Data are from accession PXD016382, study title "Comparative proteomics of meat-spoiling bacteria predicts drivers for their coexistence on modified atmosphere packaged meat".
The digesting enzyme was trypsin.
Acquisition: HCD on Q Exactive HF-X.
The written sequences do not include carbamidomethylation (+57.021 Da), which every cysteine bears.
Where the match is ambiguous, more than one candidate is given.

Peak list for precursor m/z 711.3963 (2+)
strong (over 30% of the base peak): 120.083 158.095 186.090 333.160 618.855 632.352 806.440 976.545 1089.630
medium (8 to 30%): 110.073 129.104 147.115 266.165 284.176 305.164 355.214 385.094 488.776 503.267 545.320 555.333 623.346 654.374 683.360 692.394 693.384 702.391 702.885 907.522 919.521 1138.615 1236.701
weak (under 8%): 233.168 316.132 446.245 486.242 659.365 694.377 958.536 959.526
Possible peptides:
#1 NAFLGINHSIAHK, probability 70%
#2 NAFLGINHSLAHK, probability 30%
The sequence fits with Ile and with Leu.
Neutral mass: 1420.778 Da
Interpreted peaks for the leading candidate: y(1) at 147.115, y(2) at 284.176, y(3) at 355.214, y(5) at 555.333, y(6) at 692.394, y(7) at 806.440, y(8) at 919.521, y(9) at 976.545, y(9)(2+) at 488.776, y(10) at 1089.630, y(10)(2+) at 545.320, y(11) at 1236.701, y(11)(2+) at 618.855, y(12)(2+) at 654.374, b(2) at 186.090, b(3) at 333.160, b(4) at 446.245, b(5) at 503.267, b(11) at 1138.615, y(1)-H2O at 129.104, y(2)-H2O at 266.165, y(9)-H2O at 958.536, y(9)-NH3 at 959.526, b(3)-NH3 at 316.132, b(5)-NH3 at 486.242, a(2) at 158.095, a(3) at 305.164, p-H2O(2+) at 702.391, p-NH3(2+) at 702.885, imm H at 110.073, imm F at 120.083